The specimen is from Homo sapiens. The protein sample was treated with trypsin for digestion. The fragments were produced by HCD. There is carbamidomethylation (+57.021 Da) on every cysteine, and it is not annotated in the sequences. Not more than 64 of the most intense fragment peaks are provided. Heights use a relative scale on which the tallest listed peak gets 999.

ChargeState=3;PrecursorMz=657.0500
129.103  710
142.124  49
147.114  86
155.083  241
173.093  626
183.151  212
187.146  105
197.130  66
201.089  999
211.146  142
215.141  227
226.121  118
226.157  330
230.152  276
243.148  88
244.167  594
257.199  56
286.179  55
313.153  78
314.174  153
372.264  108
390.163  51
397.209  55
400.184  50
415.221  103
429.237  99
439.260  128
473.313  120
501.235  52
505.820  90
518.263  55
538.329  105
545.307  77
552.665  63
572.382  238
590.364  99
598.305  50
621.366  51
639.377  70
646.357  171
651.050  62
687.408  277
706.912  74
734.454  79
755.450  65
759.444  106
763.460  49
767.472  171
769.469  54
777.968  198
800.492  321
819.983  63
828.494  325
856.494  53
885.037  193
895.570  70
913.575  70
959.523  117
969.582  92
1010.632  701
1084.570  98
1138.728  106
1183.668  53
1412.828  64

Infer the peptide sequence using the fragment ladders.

The 3+ precursor at m/z 657.0500 corresponds to a neutral mass of 1968.128 Da.

y series from the C-terminal end, starting value H2O + H+ (19.018):
y1 147.114: +128.096 = K
y2 244.167: +97.053 = P
y3 372.264: +128.097 = K
y4 473.313: +101.049 = T
y5 572.382: +99.069 = V
y6 687.408: +115.026 = D
y7 800.492: +113.084 = L/I
y8 913.575: +113.083 = L/I
y9 1010.632: +97.057 = P
y10 1138.728: +128.096 = K
The whole peptide (MH+) lies 830.41 above the last y ion, matching an unresolved gap

Starting from a proton (1.007), the b series reads from the N-terminus:
b2 201.089: +200.082 = a mass that would fit A + E
b3 314.174: +113.085 = L/I
b4 415.221: +101.047 = T
b? 959.523: +544.302 = an unresolved gap

Across the two ladders, b 415.221 to the complement of y 1138.728: 416.19 = an unresolved gap

From these steps alone: [gap 200.082]LT[gap 416.19]KPLLDVTKPK. Read L as L or I.

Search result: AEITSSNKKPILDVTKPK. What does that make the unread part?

AE weighs 200.080, for the gap of 200.082.
SSNK weighs 416.202, for the gap of 416.19.
Its calculated mass is 1968.126 Da, and the precursor gives 1968.128.

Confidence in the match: 90%
Fragment assignments:
y1	147.114
y2	244.167
y3	372.264
y4	473.313
y5	572.382
y6	687.408
y7	800.492
y8	913.575
y9	1010.632
y9(2+)	505.820
y10	1138.728
y13(2+)	734.454
y14(2+)	777.968
y15(2+)	828.494
y15(3+)	552.665
y16(2+)	885.037
y16(3+)	590.364
b2	201.089
b3	314.174
b4	415.221
b9	959.523
y1-18	129.103
y2-18	226.157
y8-18	895.570
y15-17(2+)	819.983
b4-18	397.209
a2	173.093
a3	286.179
p-18(3+)	651.050
int(PI-28)	183.151
int(IT-28)	187.146
int(IT-18)	197.130
int(PI)	211.146
int(IT)	215.141
int(TK)	230.152
int(NK)	243.148
int(KK)	257.199
int(TSSN)	390.163
int(LDVT)	429.237
int(PILD)	439.260
int(PILDV)	538.329
int(PILDVT)	639.377